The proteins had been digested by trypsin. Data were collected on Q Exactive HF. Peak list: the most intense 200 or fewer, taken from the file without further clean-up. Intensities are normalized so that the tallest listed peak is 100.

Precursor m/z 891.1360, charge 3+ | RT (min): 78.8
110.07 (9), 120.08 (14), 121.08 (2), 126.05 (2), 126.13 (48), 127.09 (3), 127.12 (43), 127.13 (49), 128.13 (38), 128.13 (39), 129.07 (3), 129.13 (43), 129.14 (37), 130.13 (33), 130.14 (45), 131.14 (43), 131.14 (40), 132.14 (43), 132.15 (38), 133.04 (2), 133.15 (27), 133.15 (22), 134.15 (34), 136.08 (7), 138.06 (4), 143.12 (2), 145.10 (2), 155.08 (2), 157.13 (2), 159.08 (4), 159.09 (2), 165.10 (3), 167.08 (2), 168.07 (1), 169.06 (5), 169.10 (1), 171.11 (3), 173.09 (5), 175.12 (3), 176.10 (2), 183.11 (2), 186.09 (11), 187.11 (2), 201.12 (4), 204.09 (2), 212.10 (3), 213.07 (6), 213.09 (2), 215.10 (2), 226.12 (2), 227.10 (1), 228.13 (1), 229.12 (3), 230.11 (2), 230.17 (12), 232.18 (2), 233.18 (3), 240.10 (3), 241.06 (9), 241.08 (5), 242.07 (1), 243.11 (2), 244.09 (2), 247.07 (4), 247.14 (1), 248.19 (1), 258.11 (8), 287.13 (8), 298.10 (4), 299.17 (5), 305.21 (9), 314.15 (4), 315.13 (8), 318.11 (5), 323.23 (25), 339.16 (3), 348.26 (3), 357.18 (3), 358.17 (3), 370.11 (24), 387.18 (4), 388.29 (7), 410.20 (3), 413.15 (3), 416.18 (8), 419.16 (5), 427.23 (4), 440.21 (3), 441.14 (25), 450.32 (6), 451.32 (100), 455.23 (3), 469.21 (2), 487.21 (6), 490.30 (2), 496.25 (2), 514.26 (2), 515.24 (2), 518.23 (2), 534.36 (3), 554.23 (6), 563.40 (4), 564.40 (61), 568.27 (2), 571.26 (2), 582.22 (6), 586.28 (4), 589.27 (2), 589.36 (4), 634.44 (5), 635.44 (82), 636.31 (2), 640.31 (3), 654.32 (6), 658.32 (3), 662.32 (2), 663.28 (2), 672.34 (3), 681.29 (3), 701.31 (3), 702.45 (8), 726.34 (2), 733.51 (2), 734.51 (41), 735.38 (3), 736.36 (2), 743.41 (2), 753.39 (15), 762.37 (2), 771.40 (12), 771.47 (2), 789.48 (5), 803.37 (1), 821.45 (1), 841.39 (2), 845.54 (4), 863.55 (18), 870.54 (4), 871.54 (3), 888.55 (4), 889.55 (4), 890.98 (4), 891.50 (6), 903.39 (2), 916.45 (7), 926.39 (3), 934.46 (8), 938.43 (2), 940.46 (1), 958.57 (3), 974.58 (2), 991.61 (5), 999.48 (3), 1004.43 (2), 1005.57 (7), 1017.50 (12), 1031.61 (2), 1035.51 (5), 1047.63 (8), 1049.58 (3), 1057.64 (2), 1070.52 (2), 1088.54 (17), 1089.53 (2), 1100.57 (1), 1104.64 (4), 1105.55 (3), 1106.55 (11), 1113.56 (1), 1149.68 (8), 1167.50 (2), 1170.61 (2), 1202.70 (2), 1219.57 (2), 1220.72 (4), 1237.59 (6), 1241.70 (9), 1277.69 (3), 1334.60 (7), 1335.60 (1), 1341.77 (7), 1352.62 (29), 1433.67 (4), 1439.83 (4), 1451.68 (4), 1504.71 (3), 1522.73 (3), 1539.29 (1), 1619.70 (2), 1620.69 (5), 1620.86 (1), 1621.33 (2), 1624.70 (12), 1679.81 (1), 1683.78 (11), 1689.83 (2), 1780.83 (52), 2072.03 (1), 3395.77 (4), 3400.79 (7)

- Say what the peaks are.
  451.32 [y_1 +K(tmtpro)], 564.40 [y_2 +I], 635.44 [y_3 +A], 734.51 [y_4 +V], 863.55 [y_5 +E], 991.61 [y_6 +Q], 1149.68 [y_8 +TG], 1220.72 [y_9 +A], 171.11 [b_2 +IG], 299.17 [b_3 +Q], 427.23 [b_5 +GA], 514.26 [b_6 +S], 672.34 [b_8 +GT], 771.40 [b_9 +V], 934.46 [b_10 +Y], 1035.51 [b_11 +T], 1106.55 [b_12 +A], 1237.59 [b_13 +M], 1352.62 [b_14 +D], 1451.68 [b_15 +V], 1522.73 [b_16 +A], 845.54 [y_5-H2O], 974.58 [y_6-NH3], 1031.61 [y_7-NH3], 1202.70 [y_9-H2O], 339.16 [b_4-NH3], 410.20 [b_5-NH3], 496.25 [b_6-H2O], 654.32 [b_8-H2O], 753.39 [b_9-H2O], 916.45 [b_10-H2O], 1017.50 [b_11-H2O], 1088.54 [b_12-H2O], 1219.57 [b_13-H2O], 1334.60 [b_14-H2O], 1433.67 [b_15-H2O], 1504.71 [b_16-H2O], 143.12 [a_2], 743.41 [a_9], 129.07 [internal GA], 145.10 [internal TA-CO], 155.08 [internal TA-H2O], 159.08 [internal AS], 173.09 [internal TA], 183.11 [internal TV-H2O], 186.09 [internal GQ], 187.11 [internal DV-CO], 201.12 [internal TV], 212.10 [internal ATG-H2O], 215.10 [internal DV], 229.12 [internal EV], 230.11 [internal ATG], 240.10 [internal QE-H2O], 243.11 [internal GQG], 247.07 [internal MD], 258.11 [internal QE], 287.13 [internal TGQ], 314.15 [internal GQGA], 315.13 [internal GQE], 318.11 [internal AMD], 357.18 [internal QEV], 358.17 [internal ATGQ], 416.18 [internal TGQE], 419.16 [internal TAMD], 136.08 [Imm-Y], 305.21 [whole tag], 126.13 [reporter ion], 127.12 [reporter ion], 127.13 [reporter ion], 128.13 [reporter ion], 128.13 [reporter ion], 129.13 [reporter ion], 129.14 [reporter ion], 130.13 [reporter ion], 130.14 [reporter ion], 131.14 [reporter ion], 131.14 [reporter ion], 132.14 [reporter ion], 132.15 [reporter ion], 133.15 [reporter ion], 133.15 [reporter ion], 134.15 [reporter ion], 1335.60 [b_14-H2O isotope]

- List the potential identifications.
  1. IGQGASGTVYTAMDVATGQEVAIK(tmtpro): 99%